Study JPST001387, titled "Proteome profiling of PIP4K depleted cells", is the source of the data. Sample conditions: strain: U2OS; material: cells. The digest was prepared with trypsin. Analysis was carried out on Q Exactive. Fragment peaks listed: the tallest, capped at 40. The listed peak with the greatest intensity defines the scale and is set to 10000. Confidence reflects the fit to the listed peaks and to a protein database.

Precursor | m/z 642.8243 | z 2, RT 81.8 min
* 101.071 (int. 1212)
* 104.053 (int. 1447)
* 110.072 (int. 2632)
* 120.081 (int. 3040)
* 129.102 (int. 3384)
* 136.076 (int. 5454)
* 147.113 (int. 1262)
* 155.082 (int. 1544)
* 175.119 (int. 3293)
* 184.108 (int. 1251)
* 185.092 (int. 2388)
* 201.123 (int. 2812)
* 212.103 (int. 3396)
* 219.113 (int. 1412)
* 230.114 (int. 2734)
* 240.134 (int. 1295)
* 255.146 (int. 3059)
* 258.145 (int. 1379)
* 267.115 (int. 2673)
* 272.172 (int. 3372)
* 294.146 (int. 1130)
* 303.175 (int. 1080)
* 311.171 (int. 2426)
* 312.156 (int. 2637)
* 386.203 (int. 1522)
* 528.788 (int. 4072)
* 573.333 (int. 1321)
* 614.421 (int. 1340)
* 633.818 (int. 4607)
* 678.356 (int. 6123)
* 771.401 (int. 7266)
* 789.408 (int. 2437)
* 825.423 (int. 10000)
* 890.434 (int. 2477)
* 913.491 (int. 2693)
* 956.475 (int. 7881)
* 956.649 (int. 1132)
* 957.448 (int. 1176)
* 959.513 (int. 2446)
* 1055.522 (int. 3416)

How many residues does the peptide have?
Residue count: 11.

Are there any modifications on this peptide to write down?
Nope.

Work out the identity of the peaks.
y1 = 175.119, y2 = 272.172, y6 = 678.356, y7 = 825.423, y8 = 956.475, b2 = 230.114, y2-NH3 = 255.146, b2-H2O = 212.103, b3-H2O = 311.171, b3-NH3 = 312.156, a1 = 101.071, precursor-H2O++ = 633.818, internal TV = 201.123, M immonium = 104.053, F immonium = 120.081

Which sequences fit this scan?
- QTVMFSATFPR | secure

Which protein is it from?
Probable ATP-dependent RNA helicase DDX46 (DDX46, Q7L014), residues 555 to 565.

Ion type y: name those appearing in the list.
y1, y2, y6, y7 and y8.

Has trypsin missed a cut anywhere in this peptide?
No.

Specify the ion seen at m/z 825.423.
m/z 825.423 is y7: the last 7 residues (FSATFPR), charge 1+.